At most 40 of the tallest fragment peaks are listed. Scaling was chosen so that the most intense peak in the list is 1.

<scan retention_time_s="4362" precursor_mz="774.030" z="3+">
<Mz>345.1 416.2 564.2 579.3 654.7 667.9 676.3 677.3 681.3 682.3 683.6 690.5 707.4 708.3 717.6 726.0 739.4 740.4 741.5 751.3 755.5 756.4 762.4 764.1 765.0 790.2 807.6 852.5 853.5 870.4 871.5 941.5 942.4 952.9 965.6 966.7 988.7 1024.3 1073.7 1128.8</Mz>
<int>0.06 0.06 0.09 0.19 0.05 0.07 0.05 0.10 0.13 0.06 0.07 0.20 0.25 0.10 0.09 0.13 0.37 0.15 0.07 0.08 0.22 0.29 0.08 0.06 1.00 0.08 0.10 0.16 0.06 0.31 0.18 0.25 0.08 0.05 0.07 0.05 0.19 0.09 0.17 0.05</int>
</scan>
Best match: EDFSKSELEENAAYQYAAVR
Reliability: 0.99
Calculated mass: 2319.0655 Da
Explained intensity: 48%
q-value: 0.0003
Assigned peaks:
| m/z | ion |
|---|---|
| 345.1 | y3 |
| 416.2 | y4 |
| 564.2 | y10 2+ |
| 579.3 | y5 |
| 654.7 | b11 2+ |
| 676.3 | b6-H2O |
| 677.3 | b6-NH3 |
| 681.3 | b12-H2O 2+ |
| 690.5 | b12 2+ |
| 707.4 | y6 |
| 708.3 | y6 M+1 |
| 726.0 | b13 2+ |
| 807.6 | b14 2+ |
| 852.5 | y7-H2O |
| 870.4 | y7 |
| 941.5 | y8 |
| 942.4 | y8 M+1 |
| 952.9 | b16 2+ |
| 988.7 | b17 2+ |
| 1024.3 | b18 2+ |
| 1073.7 | b19 2+ |

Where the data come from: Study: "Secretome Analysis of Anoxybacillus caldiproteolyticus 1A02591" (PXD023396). The origin of the sample is Thermaerobacillus caldiproteolyticus. The sample: strain: 1A02591; material: culture supernatant (secretome); medium: casein medium (0.3% casein, 0.2% yeast extract, artificial seawater, pH 7.5); time: 12 h growth at 55°C; extract: TCA/acetone precipitated proteins, trypsin digest; genome: JAEILW000000000. Proteins were proteolysed with trypsin. Instrument used: LTQ Orbitrap Elite. Fragmentation used: CID. Low-resolution MS/MS; allow 0.5 m/z on fragment masses.